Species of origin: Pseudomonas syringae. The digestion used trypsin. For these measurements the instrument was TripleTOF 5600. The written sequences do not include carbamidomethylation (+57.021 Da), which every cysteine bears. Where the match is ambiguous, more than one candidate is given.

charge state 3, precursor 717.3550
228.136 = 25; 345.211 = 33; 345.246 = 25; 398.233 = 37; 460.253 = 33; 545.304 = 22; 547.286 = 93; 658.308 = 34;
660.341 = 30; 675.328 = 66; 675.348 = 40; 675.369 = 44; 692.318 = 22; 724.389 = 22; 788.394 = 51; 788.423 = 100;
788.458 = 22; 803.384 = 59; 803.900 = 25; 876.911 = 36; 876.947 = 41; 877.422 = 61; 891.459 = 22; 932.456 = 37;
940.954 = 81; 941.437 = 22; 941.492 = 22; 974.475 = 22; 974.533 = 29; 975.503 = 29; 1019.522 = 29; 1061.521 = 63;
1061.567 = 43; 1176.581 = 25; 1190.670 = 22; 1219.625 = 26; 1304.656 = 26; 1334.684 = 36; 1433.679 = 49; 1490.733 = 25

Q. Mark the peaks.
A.
  788.423 y7
  547.286 y5
  940.954 y15(2+)
  1061.521 y9
  803.384 y13(2+)
  675.348 y6
  398.233 b4
  876.911 y14(2+)
  658.308 y6-17
  460.253 y4
  660.341 b6
  1304.656 y11
  1490.733 y12
  228.136 VQ internal
  1176.581 b10
  545.304 b5

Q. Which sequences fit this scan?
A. LGVQFDWDKSWLQSDIGR
Probability: 90%

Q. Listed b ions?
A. b4, b5, b6 and b10.

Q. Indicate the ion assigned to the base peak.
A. That peak, m/z 788.423, is y7: the last 7 residues (LQSDIGR), charge 1+.

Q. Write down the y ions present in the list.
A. y4, y5, y6, y7, y9, y11, y12, y13, y14 and y15.

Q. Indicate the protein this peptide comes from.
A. Lipid A deacylase (YA0595_05750, A0AAW4DVJ1), residues 42 to 59.